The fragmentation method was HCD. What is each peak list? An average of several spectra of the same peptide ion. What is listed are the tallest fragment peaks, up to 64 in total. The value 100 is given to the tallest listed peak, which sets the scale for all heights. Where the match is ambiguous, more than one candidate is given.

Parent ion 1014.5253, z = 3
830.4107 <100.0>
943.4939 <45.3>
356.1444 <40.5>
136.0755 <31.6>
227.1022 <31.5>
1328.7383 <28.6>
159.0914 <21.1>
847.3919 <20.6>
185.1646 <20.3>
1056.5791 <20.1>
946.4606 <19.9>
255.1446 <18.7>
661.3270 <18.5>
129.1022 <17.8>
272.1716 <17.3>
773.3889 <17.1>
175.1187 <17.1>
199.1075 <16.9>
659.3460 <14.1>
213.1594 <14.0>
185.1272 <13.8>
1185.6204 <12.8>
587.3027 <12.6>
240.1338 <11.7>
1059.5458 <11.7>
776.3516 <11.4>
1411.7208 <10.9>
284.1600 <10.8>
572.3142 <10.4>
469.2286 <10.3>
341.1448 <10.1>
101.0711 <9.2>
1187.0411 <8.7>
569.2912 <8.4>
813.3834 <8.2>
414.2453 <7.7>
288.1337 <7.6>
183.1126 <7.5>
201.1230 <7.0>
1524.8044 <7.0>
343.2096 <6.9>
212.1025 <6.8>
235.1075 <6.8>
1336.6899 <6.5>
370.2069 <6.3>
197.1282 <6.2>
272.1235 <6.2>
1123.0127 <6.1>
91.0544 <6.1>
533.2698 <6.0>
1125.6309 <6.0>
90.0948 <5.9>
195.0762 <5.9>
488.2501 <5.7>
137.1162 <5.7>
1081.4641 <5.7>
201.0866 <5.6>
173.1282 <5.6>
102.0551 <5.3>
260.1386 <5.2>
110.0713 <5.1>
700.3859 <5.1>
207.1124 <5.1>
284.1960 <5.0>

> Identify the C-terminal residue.
Arginine, written R.

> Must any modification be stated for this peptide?
The answer is yes: oxidation on M8 and trimethylation on A10.

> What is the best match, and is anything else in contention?
ISTWLELM[Oxidation]KA[Trimethyl]DGINPEELLGNSSAAAPR
Estimated confidence: very high, 98%

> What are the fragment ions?
175.1187 = y1; 272.1716 = y2; 343.2096 = y3; 414.2453 = y4; 572.3142 = y6; 659.3460 = y7; 773.3889 = y8; 830.4107 = y9; 943.4939 = y10; 1056.5791 = y11; 1185.6204 = y12; 1411.7208 = y14; 201.1230 = b2; 488.2501 = b4; 255.1446 = y2-NH3; 813.3834 = y9-NH3; 183.1126 = b2-H2O; 284.1600 = b3-H2O; 173.1282 = a2; 199.1075 = internal PE-CO; 212.1025 = internal NP; 227.1022 = internal PE; 240.1338 = internal AAP; 260.1386 = internal TW-CO; 284.1960 = internal LLG; 288.1337 = internal TW; 341.1448 = internal NPE; 356.1444 = internal PEE; 469.2286 = internal PEEL; 102.0551 = imm. E; 159.0914 = imm. W